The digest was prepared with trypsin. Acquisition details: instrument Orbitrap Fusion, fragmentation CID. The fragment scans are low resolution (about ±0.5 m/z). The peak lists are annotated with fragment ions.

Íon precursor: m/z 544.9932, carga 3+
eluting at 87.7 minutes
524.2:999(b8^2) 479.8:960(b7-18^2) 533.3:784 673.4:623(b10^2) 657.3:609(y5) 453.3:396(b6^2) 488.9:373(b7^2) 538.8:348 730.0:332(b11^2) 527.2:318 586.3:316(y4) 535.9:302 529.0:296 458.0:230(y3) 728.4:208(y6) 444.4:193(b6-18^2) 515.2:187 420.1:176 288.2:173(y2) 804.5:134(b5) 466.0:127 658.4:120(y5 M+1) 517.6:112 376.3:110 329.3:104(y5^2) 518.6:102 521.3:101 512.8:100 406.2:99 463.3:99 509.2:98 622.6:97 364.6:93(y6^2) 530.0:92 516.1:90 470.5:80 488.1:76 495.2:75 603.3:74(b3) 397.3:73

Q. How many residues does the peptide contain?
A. A total of 12 residues.

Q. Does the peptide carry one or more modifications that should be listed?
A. Yes. Present: a TMT 6/10/11-plex tag on the N-terminus and acetylation on K10.

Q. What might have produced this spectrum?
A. [TMT6plex]-LLFSNTAAQK[Acetyl]LR
Probability correct: 99%

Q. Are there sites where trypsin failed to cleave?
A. None.

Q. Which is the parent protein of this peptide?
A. Paired amphipathic helix protein Sin3a (SIN3A, Q96ST3), residues 866 to 877.

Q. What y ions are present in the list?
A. y2, y3, y4, y5 and y6.

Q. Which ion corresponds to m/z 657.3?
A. m/z 657.3 is labelled y5, which refers to the last 5 residues (AQKLR), charge 1+.